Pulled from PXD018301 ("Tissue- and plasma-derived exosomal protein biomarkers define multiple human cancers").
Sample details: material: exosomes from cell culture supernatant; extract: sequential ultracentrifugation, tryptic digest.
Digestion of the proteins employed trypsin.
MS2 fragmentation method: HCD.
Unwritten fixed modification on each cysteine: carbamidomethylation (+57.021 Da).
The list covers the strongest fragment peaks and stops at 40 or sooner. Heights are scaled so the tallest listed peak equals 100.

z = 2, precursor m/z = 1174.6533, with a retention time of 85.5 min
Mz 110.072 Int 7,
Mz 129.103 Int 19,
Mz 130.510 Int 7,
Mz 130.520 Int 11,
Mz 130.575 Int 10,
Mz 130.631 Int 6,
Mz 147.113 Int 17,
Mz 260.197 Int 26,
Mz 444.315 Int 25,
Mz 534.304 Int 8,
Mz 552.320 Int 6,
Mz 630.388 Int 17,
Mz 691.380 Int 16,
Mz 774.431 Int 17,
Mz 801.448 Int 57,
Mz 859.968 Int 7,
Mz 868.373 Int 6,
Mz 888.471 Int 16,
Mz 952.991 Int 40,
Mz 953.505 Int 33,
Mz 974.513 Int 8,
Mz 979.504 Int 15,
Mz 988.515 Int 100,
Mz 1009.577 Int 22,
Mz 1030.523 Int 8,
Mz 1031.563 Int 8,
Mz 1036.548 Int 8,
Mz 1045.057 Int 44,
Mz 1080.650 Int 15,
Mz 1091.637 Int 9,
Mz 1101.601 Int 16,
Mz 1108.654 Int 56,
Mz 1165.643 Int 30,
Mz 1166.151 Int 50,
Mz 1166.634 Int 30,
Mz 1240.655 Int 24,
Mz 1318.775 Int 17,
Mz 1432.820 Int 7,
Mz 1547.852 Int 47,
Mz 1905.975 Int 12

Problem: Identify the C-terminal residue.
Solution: K = lysine.

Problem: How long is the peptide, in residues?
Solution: The peptide has 22 residues.

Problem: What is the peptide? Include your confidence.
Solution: {"ISLTHSLTRVPINDGNGEAILK": 0.99}

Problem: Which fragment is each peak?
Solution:
b19++: 988.515
y8+: 801.448
b10+: 1108.654
p-NH3++: 1166.151
b14+: 1547.852
b20++: 1045.057
b18++: 952.991
p-H2O++: 1165.643
y2+: 260.197
y4+: 444.315
y12+: 1240.655
b9+: 1009.577
y1-H2O+: 129.103
y1+: 147.113
b12+: 1318.775
b14++: 774.431
y6+: 630.388
b17++: 888.471
b21++: 1101.601
b19-H2O++: 979.504
a10+: 1080.650
b10-NH3+: 1091.637
b20-NH3++: 1036.548
y10+: 1030.523
b5-H2O+: 534.304
b13+: 1432.820
b16++: 859.968
H immonium: 110.072
b5+: 552.320

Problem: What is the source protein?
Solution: Complement C3 (C3, Q2UVX4, Bos taurus), residues 281 to 302.

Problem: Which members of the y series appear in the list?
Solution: y1, y2, y4, y6, y8, y10 and y12.